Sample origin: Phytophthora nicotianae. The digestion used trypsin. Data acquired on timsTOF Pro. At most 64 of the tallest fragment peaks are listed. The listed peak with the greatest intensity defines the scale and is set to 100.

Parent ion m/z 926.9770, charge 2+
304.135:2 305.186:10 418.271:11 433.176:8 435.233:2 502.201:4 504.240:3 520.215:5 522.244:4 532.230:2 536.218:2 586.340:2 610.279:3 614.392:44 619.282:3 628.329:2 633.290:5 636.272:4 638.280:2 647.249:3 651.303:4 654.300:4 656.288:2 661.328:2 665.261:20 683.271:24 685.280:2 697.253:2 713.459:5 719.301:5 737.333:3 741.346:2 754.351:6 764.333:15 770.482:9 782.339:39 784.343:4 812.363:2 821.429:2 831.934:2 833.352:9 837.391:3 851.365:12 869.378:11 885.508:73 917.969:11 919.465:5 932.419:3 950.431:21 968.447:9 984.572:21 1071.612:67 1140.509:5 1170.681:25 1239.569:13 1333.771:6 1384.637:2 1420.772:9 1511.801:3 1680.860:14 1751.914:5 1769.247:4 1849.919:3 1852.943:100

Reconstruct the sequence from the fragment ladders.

For precursor m/z 926.9770 and charge 2+: neutral mass 1851.939 Da.

In the y series, reading runs from the C-terminus and begins at water plus a proton (19.018):
y ion 305.186: +286.168 = an unassigned stretch
y ion 418.271: +113.085 = L/I
y ion 614.392: +196.121 = possibly P + V
y ion 713.459: +99.067 = V
y ion 770.482: +57.023 = G
y ion 885.508: +115.026 = tentatively D
y ion 984.572: +99.064 = V
y ion 1071.612: +87.040 = S
y ion 1170.681: +99.069 = V
y ion 1420.772: +250.091 = possibly S + Y
y ion 1680.860: +260.088 = possibly E + M
y ion 1751.914: +71.054 = A
From the end of the y ladder to the whole peptide (MH+): 101.03 = T

Starting from a proton (1.007), the b series reads from the N-terminus:
b ion 304.135: +303.128 = possibly M(+15.99) + R
b ion 433.176: +129.041 = E
b ion 520.215: +87.039 = S
b ion 683.271: +163.056 = Y
b ion 782.339: +99.068 = V
b ion 869.378: +87.039 = S
b ion 968.447: +99.069 = V
b ion 1140.509: +172.062 = possibly D + G
b ion 1239.569: +99.060 = V

Joining the ladders at b 304.135 and y 1680.860: 131.04 = M

From these steps alone: TAMESYVSV[115.026 Da]GV[196.121 Da]L[286.168 Da]. I and L are not distinguished.

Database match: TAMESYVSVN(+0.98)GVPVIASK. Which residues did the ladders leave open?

Gap 115.026 -> N(+0.98) (115.027)
Gap 196.121 -> PV (196.121)
Gap 286.168 -> ASK (286.164)
Calculated mass 1851.929 Da; observed 1851.939 Da.

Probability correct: 99%
Peak identities:
304.135: b(3)
305.186: y(3)
418.271: y(4)
433.176: b(4)
502.201: b(5)-H2O
520.215: b(5)
614.392: y(6)
665.261: b(6)-H2O
683.271: b(6)
713.459: y(7)
754.351: a(7)
764.333: b(7)-H2O
770.482: y(8)
782.339: b(7)
831.934: y(16)-H2O²⁺
851.365: b(8)-H2O
869.378: b(8)
885.508: y(9)
917.969: prec-H2O²⁺
950.431: b(9)-H2O
968.447: b(9)
984.572: y(10)
1071.612: y(11)
1140.509: b(11)
1170.681: y(12)
1239.569: b(12)
1333.771: y(13)
1420.772: y(14)
1680.860: y(16)
1751.914: y(17)
1852.943: prec